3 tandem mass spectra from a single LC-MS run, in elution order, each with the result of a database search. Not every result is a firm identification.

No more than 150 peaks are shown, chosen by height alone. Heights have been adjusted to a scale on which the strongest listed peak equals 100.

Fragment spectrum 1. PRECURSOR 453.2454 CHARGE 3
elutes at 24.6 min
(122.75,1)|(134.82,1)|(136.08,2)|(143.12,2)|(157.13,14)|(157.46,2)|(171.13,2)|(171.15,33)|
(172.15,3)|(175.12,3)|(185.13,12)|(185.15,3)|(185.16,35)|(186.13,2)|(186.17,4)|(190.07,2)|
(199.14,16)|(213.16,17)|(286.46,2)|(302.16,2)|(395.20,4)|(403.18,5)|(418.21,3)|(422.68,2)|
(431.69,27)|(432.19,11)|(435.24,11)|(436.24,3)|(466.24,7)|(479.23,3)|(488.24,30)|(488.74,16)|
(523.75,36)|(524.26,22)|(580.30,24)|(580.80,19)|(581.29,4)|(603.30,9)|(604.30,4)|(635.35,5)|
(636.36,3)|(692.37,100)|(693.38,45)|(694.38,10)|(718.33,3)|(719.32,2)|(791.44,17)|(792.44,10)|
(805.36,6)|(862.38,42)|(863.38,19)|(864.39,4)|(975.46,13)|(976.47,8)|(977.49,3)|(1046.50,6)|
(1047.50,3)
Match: VVIAIGSDHAGYR (confident)
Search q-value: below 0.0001 | Residues the ladder does not order: G11-Y12
Matched peaks: 136.08 [Imm-Y], 157.13 [IA-CO internal], 171.15 [a2], 172.15 [a2 isotope], 175.12 [y1], 185.13 [IA internal], 185.16 [VI-CO internal], 186.13 [IA internal isotope], 186.17 [VI-CO internal isotope], 199.14 [b2], 213.16 [VI internal], 302.16 [y5^2], 395.20 [y3], 403.18 [y7^2], 431.69 [y8^2], 432.19 [y8^2 isotope], 466.24 [y4], 479.23 [y9-H2O^2], 488.24 [y9^2], 488.74 [y9^2 isotope], 523.75 [y10^2], 524.26 [y10^2 isotope], 580.30 [y11^2], 580.80 [y11^2 isotope], 581.29 [y11^2 2nd isotope], 603.30 [y5], 604.30 [y5 isotope], 718.33 [y6], 805.36 [y7], 862.38 [y8], 863.38 [y8 isotope], 864.39 [y8 2nd isotope], 975.46 [y9], 976.47 [y9 isotope], 1046.50 [y10], 1047.50 [y10 isotope]

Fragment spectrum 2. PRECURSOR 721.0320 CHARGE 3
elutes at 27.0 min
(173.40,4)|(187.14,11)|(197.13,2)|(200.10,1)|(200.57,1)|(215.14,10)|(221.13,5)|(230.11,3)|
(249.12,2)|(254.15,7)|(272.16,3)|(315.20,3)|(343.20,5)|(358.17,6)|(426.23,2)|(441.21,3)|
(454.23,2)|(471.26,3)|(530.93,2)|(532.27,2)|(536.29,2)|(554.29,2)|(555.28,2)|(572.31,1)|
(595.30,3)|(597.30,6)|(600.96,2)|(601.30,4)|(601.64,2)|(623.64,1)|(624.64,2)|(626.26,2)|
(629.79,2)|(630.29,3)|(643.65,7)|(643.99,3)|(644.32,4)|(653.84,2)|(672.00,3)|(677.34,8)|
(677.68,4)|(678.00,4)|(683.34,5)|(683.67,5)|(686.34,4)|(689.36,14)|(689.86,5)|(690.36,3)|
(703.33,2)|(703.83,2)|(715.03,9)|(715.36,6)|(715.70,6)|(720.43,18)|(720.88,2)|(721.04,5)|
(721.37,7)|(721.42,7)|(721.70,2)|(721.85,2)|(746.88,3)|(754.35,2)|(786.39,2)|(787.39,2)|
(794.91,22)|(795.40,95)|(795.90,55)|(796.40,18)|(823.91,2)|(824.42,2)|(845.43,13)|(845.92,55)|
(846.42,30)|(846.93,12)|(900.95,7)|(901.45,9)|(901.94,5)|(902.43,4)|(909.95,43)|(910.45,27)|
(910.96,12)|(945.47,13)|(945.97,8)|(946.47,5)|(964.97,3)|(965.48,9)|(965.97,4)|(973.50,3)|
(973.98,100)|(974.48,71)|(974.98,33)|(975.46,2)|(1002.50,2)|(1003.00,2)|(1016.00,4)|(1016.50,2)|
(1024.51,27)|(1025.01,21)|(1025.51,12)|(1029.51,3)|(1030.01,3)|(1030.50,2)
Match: ITGAQTPN[+0.9840]AIMGYTNRPQAR (confident)
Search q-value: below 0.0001 | Residues the ladder does not order: M11-R16, P17-R20
Matched peaks: 187.14 [a2], 197.13 [b2-H2O], 200.10 [AQ internal], 215.14 [b2], 230.11 [QT internal], 254.15 [b3-H2O], 272.16 [b3], 315.20 [a4], 343.20 [b4], 358.17 [TGAQ internal], 454.23 [b5-NH3], 471.26 [b5], 555.28 [b6-NH3], 572.31 [b6], 597.30 [y10^2], 653.84 [y11^2], 683.34 [y19^3], 683.67 [y19^3 isotope], 689.36 [y12^2], 689.86 [y12^2 isotope], 715.03 [p-H2O^3], 715.36 [p-H2O^3 isotope], 715.70 [p-H2O^3 2nd isotope], 721.04 [p^3], 721.37 [p^3 isotope], 721.70 [p^3 2nd isotope], 746.88 [y13^2], 786.39 [y14-H2O^2], 795.40 [y14^2], 795.90 [y14^2 isotope], 796.40 [y14^2 2nd isotope], 845.92 [b16^2], 846.42 [b16^2 isotope], 846.93 [b16^2 2nd isotope], 900.95 [y16-H2O^2], 901.45 [y16-NH3^2], 901.94 [y16-NH3^2 isotope], 909.95 [y16^2], 910.45 [y16^2 isotope], 910.96 [y16^2 2nd isotope], 945.47 [y17^2], 945.97 [y17^2 isotope], 946.47 [y17^2 2nd isotope], 964.97 [y18-H2O^2], 965.48 [y18-NH3^2], 965.97 [y18-NH3^2 isotope], 973.98 [y18^2], 974.48 [y18^2 isotope], 974.98 [y18^2 2nd isotope], 1016.00 [y19-NH3^2], 1016.50 [y19-NH3^2 isotope], 1024.51 [y19^2], 1025.01 [y19^2 isotope], 1025.51 [y19^2 2nd isotope]

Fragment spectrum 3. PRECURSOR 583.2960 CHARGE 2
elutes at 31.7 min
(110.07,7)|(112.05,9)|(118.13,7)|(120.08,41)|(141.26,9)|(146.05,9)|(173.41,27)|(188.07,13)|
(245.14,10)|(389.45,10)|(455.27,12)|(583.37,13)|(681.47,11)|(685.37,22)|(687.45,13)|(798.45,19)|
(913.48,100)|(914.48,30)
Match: RGLEATGLDFS (likely)
Matched peaks: 120.08 [Imm-F], 685.37 [b7], 798.45 [b8], 913.48 [b9], 914.48 [b9 isotope]

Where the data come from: The sample was taken from Ferrimicrobium acidiphilum DSM 19497. Cells lysed in 1% SDS with sonication, reduced with TCEP, alkylated with iodoacetamide, chloroform-methanol precipitated, trypsin digested, SepPak cleaned, basic reverse phase fractionated into 12 fractions; nano C18 LC on Orbitrap Fusion, DDA HCD. The sample: strain: DSM 19497; material: cells. Peptides were produced with trypsin as the protease. Fragmentation by HCD; spectra measured on Orbitrap Fusion.